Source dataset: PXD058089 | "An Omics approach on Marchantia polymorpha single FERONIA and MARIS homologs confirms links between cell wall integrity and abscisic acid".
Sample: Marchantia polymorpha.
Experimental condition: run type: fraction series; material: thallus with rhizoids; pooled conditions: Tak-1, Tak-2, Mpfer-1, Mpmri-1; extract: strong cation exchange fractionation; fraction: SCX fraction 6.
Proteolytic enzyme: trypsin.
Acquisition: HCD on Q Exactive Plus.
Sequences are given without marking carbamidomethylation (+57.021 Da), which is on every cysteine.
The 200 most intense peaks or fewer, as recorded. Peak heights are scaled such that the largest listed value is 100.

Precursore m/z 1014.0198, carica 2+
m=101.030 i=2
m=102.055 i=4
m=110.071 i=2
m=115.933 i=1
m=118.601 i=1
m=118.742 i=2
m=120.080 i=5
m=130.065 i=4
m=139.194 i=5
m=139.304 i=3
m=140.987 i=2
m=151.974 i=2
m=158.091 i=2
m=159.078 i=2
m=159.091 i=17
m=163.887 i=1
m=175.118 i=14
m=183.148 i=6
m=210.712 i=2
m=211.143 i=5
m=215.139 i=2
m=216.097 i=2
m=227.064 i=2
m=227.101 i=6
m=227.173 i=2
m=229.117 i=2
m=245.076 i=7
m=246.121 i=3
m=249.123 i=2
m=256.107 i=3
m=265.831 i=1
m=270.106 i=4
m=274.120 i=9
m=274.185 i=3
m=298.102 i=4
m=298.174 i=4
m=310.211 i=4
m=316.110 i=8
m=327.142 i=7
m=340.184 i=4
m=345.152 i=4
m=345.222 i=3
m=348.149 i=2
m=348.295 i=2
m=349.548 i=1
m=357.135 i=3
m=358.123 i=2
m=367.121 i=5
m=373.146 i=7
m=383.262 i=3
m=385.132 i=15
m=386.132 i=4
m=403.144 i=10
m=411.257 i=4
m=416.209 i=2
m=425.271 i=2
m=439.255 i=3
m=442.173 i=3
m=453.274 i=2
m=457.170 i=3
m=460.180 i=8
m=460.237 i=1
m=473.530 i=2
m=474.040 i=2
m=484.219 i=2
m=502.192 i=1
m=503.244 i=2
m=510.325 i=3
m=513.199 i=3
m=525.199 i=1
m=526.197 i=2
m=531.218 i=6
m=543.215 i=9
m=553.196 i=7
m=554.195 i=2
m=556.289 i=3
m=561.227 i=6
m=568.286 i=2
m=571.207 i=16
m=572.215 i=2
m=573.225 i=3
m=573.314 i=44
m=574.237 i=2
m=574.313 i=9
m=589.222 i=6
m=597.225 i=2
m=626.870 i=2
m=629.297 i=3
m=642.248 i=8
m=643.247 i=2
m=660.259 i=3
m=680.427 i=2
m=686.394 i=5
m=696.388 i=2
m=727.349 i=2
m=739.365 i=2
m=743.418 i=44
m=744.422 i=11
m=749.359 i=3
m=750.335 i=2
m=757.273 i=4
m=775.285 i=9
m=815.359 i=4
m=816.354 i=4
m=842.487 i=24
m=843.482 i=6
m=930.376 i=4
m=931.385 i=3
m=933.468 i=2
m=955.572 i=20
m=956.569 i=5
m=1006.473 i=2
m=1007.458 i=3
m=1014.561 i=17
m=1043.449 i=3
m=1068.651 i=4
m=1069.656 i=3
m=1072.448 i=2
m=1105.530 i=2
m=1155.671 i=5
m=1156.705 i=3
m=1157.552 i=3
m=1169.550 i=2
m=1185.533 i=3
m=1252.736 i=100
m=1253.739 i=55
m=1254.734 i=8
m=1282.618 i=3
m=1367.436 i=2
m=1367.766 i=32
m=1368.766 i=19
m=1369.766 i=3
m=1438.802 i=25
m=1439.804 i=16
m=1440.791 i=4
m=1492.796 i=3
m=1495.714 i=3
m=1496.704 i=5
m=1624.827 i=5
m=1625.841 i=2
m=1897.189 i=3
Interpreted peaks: 102.055 (a1), 158.091 (y1-NH3), 159.091 (imm W), 175.118 (y1), 183.148 (int. LP-CO), 211.143 (int. LP), 227.064 (b2-H2O), 227.173 (int. LL), 245.076 (b2), 274.185 (y2), 298.102 (b3-H2O), 298.174 (int. PSL), 316.110 (b3), 327.142 (int. ASW-H2O), 345.152 (int. ASW), 345.222 (y3), 373.146 (int. WAD), 383.262 (int. LLVG), 385.132 (b4-H2O), 386.132 (b4-H2O isotope), 403.144 (b4), 411.257 (int. PSLL), 460.180 (int. DASW), 510.325 (int. PSLLV), 556.289 (y5-NH3), 561.227 (a5), 571.207 (b5-H2O), 572.215 (b5-H2O isotope), 573.314 (y5), 574.313 (y5 isotope), 589.222 (b5), 626.870 (y12^2), 642.248 (b6-H2O), 643.247 (b6-H2O isotope), 660.259 (b6), 686.394 (y6), 743.418 (y7), 744.422 (y7 isotope), 757.273 (b7-H2O), 775.285 (b7), 842.487 (y8), 955.572 (y9), 956.569 (y9 isotope), 1068.651 (y10), 1069.656 (y10 isotope), 1072.448 (b10), 1155.671 (y11), 1185.533 (b11), 1252.736 (y12), 1253.739 (y12 isotope), 1254.734 (y12 2nd isotope), 1367.766 (y13), 1368.766 (y13 isotope), 1369.766 (y13 2nd isotope), 1438.802 (y14), 1439.804 (y14 isotope)
Match: EDASWADPSLLVGLPMAVR, very strong, 99%
Theoretical neutral mass: 2026.0194 Da
Mass error: +2.8 ppm
Matched intensity: 72%
Bonds covered: 16 of 18
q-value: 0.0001
Precursor neutral mass: 2026.025 Da
Order not shown by the fragments: E1-D2, P15-M16